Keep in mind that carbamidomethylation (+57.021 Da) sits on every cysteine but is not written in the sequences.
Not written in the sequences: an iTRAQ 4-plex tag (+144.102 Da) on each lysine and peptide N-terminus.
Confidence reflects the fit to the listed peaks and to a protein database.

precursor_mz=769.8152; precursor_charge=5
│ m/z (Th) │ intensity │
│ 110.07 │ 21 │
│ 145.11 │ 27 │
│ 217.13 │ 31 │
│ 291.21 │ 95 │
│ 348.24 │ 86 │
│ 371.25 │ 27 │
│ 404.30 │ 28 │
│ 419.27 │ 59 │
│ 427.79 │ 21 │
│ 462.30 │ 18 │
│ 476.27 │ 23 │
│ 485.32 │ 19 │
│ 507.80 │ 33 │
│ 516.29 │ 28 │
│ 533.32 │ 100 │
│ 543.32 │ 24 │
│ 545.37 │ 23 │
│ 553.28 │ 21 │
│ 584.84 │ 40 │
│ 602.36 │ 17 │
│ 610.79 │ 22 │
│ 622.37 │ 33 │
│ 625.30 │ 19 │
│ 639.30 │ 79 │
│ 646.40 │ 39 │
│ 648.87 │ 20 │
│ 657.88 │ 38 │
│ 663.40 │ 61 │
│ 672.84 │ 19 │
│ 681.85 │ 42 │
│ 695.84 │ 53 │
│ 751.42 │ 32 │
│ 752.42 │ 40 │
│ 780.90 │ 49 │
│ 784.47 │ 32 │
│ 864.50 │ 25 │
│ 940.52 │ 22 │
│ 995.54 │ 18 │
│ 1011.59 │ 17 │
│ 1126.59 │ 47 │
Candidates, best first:
1. MTVYLHSEN(deam)GILGLGPFPLKNEVDADVINAGK: 90%
Formula: C165[13C]9H278N41[15N]3O51S; Calculated monoisotopic mass: 3844.0446 Da; Backbone bonds with an ion: 12 of 31; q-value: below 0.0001; Precursor neutral mass: 3844.040 Da
Annotation: 110.07 = immonium H; 145.11 = cleaved tag; 291.21 = y1; 348.24 = y2; 419.27 = y3; 476.27 = b3; 516.29 = y4-NH3; 533.32 = y4; 553.28 = b8(2+); 610.79 = b9(2+); 639.30 = b10(2+); 646.40 = y5; 695.84 = b11(2+); 752.42 = b5; 780.90 = b13(2+)

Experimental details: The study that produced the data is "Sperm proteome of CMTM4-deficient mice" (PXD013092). The analysed material came from Mus musculus. Recorded for this sample: material: sperm; itraq mix: Cmtm4 knockout and wild type. Proteins were subjected to digestion with trypsin. What were the spectra measured on? Q Exactive.